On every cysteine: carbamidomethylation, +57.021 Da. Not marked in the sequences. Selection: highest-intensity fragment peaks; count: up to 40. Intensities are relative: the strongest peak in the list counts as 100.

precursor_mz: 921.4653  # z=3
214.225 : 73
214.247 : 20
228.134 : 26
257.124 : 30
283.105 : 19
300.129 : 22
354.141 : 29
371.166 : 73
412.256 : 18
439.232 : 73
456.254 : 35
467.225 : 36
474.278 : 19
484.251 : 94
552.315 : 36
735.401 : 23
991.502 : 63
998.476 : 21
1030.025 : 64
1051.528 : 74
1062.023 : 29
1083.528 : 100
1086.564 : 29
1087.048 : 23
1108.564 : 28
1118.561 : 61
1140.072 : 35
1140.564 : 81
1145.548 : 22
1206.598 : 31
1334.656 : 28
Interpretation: AGQNIIGLQM(ox)GSNKGASQAGQNFGK(carb)AR - 35%
Precursor neutral mass: 2761.374 Da
Assigned peaks:
mz,ion
228.13,int(NI)
257.12,b3
300.13,int(GQN)
354.14,b4-NH3
371.17,b4
412.26,int(IGLQ)
456.25,a5
467.23,b5-NH3
474.28,y4
484.25,b5
991.50,y9
998.48,y19++
1051.53,y21-CH4SO++
1083.53,y21++
1140.07,y22++
1140.56,y22++ 13C
1206.60,y11
1334.66,y13

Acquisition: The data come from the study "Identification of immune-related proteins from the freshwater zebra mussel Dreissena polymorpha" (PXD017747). The sample material stems from Dreissena polymorpha. Protein digestion was performed with trypsin. Analysis was carried out on Q Exactive HF.